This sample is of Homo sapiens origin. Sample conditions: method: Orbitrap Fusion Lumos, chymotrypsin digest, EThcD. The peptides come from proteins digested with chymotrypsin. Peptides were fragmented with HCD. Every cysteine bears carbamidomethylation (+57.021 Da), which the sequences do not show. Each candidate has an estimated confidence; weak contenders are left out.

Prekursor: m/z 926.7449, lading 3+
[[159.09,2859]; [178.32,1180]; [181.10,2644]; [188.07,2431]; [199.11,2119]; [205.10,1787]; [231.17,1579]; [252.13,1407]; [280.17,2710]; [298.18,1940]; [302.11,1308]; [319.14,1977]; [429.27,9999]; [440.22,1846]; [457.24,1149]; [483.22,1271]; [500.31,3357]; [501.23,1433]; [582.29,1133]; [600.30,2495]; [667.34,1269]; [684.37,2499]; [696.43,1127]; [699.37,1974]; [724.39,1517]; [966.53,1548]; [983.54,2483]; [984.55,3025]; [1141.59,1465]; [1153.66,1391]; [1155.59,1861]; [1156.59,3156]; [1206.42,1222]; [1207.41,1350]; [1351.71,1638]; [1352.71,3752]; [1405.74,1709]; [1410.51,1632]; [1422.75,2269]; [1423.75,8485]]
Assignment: SGVNVAGVSLQELNPEM[Oxidation]GTDNDSENW (prob. 0.60)
Peak annotations: 205.10 is y1 | 319.14 is y2 | 1410.51 is y12 | 457.24 is b5 | 684.37 is b8 | 1141.59 is b12 | 302.11 is y2-NH3 | 440.22 is b5-NH3 | 667.34 is b8-NH3 | 159.09 is imm. W